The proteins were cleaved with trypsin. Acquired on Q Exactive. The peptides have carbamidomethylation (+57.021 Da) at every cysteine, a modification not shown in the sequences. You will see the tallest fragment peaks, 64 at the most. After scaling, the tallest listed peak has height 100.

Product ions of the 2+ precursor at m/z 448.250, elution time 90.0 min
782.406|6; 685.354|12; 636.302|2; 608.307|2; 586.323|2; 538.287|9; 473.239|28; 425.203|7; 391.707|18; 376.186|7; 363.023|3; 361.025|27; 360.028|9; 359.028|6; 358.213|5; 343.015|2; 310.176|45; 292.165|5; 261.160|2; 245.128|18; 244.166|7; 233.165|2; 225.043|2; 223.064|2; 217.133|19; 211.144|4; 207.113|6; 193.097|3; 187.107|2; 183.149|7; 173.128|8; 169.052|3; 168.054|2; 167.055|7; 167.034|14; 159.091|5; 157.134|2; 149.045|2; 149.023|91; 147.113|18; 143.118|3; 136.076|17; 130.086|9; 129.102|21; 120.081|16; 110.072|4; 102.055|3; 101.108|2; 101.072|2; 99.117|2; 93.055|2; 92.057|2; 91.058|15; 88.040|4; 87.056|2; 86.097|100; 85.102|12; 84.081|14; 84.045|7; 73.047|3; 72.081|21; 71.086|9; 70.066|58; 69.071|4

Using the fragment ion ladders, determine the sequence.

Since the precursor at m/z 448.250 has charge 2+, its neutral mass is 894.485 Da.

y ions in order from the C-terminus, measured from water plus a proton (19.018):
y1 147.113: +128.095 = K
y2 310.176: +163.063 = Y
y3 425.203: +115.027 = D
y4 538.287: +113.084 = L/I
y5 685.354: +147.067 = F
y6 782.406: +97.052 = P
Remainder from the last y ion to MH+: 113.09 = L/I

b series (read from the N-terminus; start 1.007, a proton):
b2 211.144: +210.137 = possibly L/I + P (order not shown)
b3 358.213: +147.069 = F
b5 586.323: +228.110 = possibly D + L/I, or E + V, or M + P (order not shown)
Gap between the last b ion and the whole peptide (MH+, less water): 291.16 = possibly K + Y (order not shown)

Record: peptide IPFLDYK, matched; mass 894.485 Da, calculated. Telling L from I takes more than these masses.

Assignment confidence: secure
Matched peaks:
  147.11 y1
  310.18 y2
  425.20 y3
  538.29 y4
  685.35 y5
  782.41 y6
  391.71 y6^2
  211.14 b2
  358.21 b3
  586.32 b5
  129.10 y1-H2O
  130.09 y1-NH3
  292.17 y2-H2O
  183.15 a2
  217.13 internal-PF-CO
  233.17 internal-FL-CO
  245.13 internal-PF
  261.16 internal-FL
  376.19 internal-FLD
  473.24 internal-PFLD
  636.30 internal-PFLDY
  70.07 imm. P
  84.08 imm. K-NH3
  86.10 imm. L/I
  88.04 imm. D
  101.11 imm. K
  120.08 imm. F
  136.08 imm. Y